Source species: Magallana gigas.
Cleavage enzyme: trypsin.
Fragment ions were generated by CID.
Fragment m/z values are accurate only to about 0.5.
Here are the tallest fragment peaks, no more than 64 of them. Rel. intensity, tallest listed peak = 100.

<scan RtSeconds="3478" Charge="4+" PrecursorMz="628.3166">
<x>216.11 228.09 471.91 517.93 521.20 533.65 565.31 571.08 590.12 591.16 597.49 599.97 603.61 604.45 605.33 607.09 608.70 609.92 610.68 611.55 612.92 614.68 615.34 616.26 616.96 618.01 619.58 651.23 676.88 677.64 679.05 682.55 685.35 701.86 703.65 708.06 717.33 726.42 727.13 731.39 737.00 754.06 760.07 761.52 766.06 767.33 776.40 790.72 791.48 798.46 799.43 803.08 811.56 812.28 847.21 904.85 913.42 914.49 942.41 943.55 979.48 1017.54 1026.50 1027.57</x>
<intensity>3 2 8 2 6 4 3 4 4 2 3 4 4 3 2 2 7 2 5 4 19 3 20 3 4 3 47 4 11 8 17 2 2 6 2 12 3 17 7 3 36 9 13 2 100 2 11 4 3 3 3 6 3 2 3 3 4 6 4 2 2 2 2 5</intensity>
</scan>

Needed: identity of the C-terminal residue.
Lysine, symbol K.

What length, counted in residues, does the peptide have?
24 residues in total.

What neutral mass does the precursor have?
2509.237 Da, where the mass equals 4 times (m/z − 1.00728).

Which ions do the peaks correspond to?
y13++ (676.88), y14++ (726.42), y15++ (776.40), y16++ (811.56), y20+++ (708.06), y21+++ (737.00), y22+++ (766.06), b2 (216.11), y6-NH3 (615.34), b9-H2O (942.41), y22-H2O+++ or y22-NH3+++ (760.07), y6-NH3 13C (616.26), b9-H2O 13C (943.55)

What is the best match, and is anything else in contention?
NTSSSPEWAVVSSLPKHAGDELAK, probability 0.99

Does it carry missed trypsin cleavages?
Yes: after K16 (1 in all).

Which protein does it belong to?
Cytochrome c oxidase subunit 1 (COX1, A0A0G2R554), residues 510 to 533 (other genes whose proteins hold it: 1).

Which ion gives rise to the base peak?
The signal at m/z 766.06 is annotated y22+++: the last 22 residues (SSSPEWAVVSSLPKHAGDELAK), charge 3+.